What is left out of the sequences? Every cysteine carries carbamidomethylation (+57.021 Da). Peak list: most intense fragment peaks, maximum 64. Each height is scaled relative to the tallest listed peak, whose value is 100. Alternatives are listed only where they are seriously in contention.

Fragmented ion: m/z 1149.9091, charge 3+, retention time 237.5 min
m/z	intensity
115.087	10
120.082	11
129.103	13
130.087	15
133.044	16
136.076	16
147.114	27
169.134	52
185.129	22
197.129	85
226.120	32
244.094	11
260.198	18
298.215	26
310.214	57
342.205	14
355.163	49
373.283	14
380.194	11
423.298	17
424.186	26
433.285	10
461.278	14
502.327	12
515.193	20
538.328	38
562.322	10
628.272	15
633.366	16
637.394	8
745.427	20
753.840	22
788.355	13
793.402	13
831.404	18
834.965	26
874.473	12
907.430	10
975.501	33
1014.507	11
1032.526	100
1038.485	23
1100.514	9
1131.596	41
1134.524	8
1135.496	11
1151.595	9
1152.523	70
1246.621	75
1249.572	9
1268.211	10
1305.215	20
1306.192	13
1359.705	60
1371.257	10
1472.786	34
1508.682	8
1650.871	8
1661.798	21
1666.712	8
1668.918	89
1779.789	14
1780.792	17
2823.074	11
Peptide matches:
- LALYTACGGMNPQECLPVILDVGTENEELLK 99%
Modifications: only the fixed ones
Formula: C149H243N37O50S3
Monoisotopic mass: 3446.6772 Da
Intensity explained: 82%
From protein: NADP-dependent malic enzyme (ME1, P48163)
Organism: Homo sapiens
Measured neutral mass: 3446.705 Da
Residues whose order the peaks leave open: L1-A2, Q13-C15, P17-V18, T24-E27
Labelled peaks:
| m/z | ion |
|---|---|
| 1032.53 | y(9) |
| 1668.92 | y(15) |
| 197.13 | internal PV |
| 1246.62 | y(11) |
| 1152.52 | b(11) |
| 1359.71 | y(12) |
| 310.21 | internal LPV |
| 169.13 | internal PV-CO |
| 355.16 | internal PQE |
| 1131.60 | y(10) |
| 538.33 | internal PVILD |
| 1472.79 | y(13) |
| 975.50 | y(8) |
| 226.12 | internal PQ |
| 147.11 | y(1) |
| 834.97 | y(15)++ |
| 298.22 | b(3) |
| 1038.49 | b(10) |
| 185.13 | b(2) |
| 515.19 | internal PQEC |
| 260.20 | y(2) |
| 423.30 | internal LPVI |
| 1780.79 | b(16) 13C |
| 133.04 | imm. C(cam) |
| 633.37 | b(6) |
| 136.08 | imm. Y |
| 130.09 | y(1)-NH3 |
| 373.28 | y(3) |
| 342.21 | internal ILD |
| 461.28 | b(4) |
| 1779.79 | b(16) |
| 129.10 | y(1)-H2O |
| 793.40 | b(7) |
| 502.33 | y(4) |
| 1014.51 | y(9)-H2O |
| 244.09 | internal EN |
| 1135.50 | b(11)-NH3 |
| 907.43 | b(9) |
| 433.29 | a(4) |
| 562.32 | b(5) |
| 1249.57 | b(12) |
| 1134.52 | b(11)-H2O |
| 637.39 | internal PVILDV |
| 1666.71 | b(15) |

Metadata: The sample originates from Homo sapiens. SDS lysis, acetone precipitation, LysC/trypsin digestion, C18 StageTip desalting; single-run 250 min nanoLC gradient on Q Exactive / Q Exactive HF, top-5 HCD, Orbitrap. The sample was digested using trypsin. Fragment ions were generated by HCD.